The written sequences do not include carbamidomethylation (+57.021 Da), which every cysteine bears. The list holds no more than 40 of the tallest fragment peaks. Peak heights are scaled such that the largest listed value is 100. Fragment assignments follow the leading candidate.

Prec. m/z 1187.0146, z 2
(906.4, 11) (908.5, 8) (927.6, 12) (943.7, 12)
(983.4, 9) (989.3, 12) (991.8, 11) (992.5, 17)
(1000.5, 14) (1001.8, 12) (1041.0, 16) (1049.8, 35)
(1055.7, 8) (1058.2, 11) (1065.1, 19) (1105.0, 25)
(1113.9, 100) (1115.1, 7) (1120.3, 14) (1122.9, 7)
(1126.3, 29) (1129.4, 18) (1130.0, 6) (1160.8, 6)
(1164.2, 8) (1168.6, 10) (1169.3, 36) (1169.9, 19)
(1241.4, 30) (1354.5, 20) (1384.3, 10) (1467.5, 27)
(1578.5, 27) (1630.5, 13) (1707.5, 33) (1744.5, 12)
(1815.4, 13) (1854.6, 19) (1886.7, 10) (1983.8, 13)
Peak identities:
y8 989.3
y9 1126.3
y10 1241.4
y11 1354.5
y12 1467.5
y13 1630.5
y14 1744.5
y15 1815.4
y15 2+ 908.5
y16 1886.7
y16 2+ 943.7
y17 2+ 1000.5
y18 2+ 1065.1
y19 2+ 1129.4
b8 906.4
b12 1384.3
b14 1578.5
b15 1707.5
b16 1854.6
b17 1983.8
b17 2+ 992.5
b18 2+ 1049.8
b19 2+ 1113.9
Peptide: DEELAANYLLDHGHEFEDQQ
Confidence: almost certain
Theoretical neutral mass: 2372.0193 Da
Precursor mass error: -2.0 ppm
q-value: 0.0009
Neutral mass: 2372.015 Da

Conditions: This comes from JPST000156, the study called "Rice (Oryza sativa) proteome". The material is from Oryza sativa. Tryptic digests of cultured rice cell proteins, optionally fractionated by SCX or IEF; nanoLC-MS/MS on an LTQ Orbitrap hybrid ion trap-orbitrap. Sample conditions: material: undifferentiated cultured cells; extract: tryptic digest; fraction: SCX fraction 2. Proteins were subjected to digestion with trypsin. Instrument used: LTQ Orbitrap. Fragments were measured at unit resolution, so match them within 0.5 m/z.